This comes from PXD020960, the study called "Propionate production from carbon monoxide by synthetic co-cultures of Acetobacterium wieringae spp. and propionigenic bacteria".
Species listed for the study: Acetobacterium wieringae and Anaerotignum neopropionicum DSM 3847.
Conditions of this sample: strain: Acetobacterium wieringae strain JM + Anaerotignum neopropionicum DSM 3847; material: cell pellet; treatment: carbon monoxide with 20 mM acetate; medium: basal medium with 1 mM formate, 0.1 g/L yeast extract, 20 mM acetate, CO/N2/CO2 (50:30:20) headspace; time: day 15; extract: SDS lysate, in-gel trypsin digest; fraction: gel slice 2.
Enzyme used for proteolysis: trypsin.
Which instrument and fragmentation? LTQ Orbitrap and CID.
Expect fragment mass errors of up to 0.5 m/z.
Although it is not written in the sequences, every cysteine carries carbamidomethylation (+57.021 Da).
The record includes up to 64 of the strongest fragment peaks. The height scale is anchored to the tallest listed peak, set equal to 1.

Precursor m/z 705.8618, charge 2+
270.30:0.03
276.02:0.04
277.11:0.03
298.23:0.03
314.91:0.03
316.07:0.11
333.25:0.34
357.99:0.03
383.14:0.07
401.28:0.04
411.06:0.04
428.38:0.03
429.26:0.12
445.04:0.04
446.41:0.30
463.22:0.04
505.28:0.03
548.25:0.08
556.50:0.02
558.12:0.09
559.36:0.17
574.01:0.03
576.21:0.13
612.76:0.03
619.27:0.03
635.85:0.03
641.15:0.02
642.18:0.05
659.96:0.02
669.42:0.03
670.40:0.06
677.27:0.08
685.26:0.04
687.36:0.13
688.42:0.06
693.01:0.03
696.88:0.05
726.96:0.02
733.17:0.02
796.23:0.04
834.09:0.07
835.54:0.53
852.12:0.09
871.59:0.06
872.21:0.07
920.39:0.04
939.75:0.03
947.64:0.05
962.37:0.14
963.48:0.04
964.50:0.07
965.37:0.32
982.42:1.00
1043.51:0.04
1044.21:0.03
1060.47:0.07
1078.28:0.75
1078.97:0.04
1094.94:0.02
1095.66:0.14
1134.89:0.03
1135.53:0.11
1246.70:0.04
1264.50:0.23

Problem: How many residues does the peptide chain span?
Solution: 12 residues long.

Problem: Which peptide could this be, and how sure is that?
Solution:
1. ADEIFEFLLGEK (prob. 99%)

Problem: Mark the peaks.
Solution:
276.02: y2
333.25: y3
446.41: y4
559.36: y5
835.54: y7
982.42: y8
1095.66: y9
670.40: y11^2+
316.07: b3
429.26: b4
576.21: b5
852.12: b7
965.37: b8
1078.28: b9
1135.53: b10
1264.50: b11
964.50: y8-H2O
411.06: b4-H2O
558.12: b5-H2O
687.36: b6-H2O
1060.47: b9-H2O
1246.70: b11-H2O
401.28: a4
677.27: a6
696.88: parent-H2O^2+